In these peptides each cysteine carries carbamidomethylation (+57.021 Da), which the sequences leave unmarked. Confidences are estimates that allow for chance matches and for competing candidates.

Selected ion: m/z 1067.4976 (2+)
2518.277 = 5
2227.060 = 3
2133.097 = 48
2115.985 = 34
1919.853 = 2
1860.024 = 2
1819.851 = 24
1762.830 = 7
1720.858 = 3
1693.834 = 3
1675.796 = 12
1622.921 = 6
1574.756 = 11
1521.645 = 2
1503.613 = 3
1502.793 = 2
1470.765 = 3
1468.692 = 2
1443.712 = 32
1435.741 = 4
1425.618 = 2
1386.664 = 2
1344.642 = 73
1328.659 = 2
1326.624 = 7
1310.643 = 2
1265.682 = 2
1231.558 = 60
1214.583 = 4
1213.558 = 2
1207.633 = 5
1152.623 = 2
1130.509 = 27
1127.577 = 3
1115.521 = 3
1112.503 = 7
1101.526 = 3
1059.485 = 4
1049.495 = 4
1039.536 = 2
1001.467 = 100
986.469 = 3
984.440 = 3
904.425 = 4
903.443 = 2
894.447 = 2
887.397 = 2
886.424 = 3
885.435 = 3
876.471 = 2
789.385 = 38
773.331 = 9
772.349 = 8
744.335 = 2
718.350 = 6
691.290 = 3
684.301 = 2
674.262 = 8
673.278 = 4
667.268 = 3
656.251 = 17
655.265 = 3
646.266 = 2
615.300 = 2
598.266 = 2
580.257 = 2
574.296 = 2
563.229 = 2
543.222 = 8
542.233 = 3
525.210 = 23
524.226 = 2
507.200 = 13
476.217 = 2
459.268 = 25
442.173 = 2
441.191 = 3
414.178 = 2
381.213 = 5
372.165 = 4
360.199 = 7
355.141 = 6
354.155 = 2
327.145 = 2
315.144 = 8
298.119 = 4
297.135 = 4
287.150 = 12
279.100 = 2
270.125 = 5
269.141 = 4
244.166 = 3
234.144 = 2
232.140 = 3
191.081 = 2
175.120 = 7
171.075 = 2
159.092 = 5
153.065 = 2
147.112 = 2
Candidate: QWGSTMVLTEPDAGSDVGAGR
Est. probability: 99%
Other contenders: none
PTMs: none
Molecular formula: C89H140N26O33S
Theoretical neutral mass: 2132.9797 Da
Precursor mass error: +0.5 ppm
Intensity explained: 66%
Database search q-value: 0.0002
Organism: Streptomyces rimosus
Order not shown by the fragments: Q1-W2, P11-D12, G14-S15, G18-A19
Peak annotations:
159.092: immonium W
175.120: y1+
232.140: y2+
287.150: a2+
297.135: b2-H2O+
298.119: b2-NH3+
315.144: b2+
354.155: b3-H2O+
355.141: b3-NH3+
360.199: y4+
372.165: b3+
441.191: b4-H2O+
442.173: b4-NH3+
459.268: y5+
542.233: b5-H2O+
543.222: b5-NH3+
574.296: y6+
673.278: b6-H2O+
674.262: b6-NH3+
691.290: b6+
718.350: y8+
772.349: b7-H2O+
773.331: b7-NH3+
789.385: y9+
885.435: b8-H2O+
903.443: b8+
984.440: y11-NH3+
986.469: b9-H2O+
1001.467: y11+
1112.503: y12-H2O+
1115.521: b10-H2O+
1130.509: y12+
1213.558: b11-NH3+
1231.558: y13+
1326.624: y14-H2O+
1344.642: y14+
1443.712: y15+
1574.756: y16+
1675.796: y17+
1762.830: y18+
1819.851: y19+

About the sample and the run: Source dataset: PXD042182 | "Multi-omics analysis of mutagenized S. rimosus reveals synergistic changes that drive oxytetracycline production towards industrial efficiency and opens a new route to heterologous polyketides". Species sampled: Streptomyces rimosus subsp. rimosus. Conditions of this sample: material: cells. Proteins were digested with trypsin. MS/MS acquired on Q Exactive HF. The software merged each recognised isotope cluster into one peak at charge 1.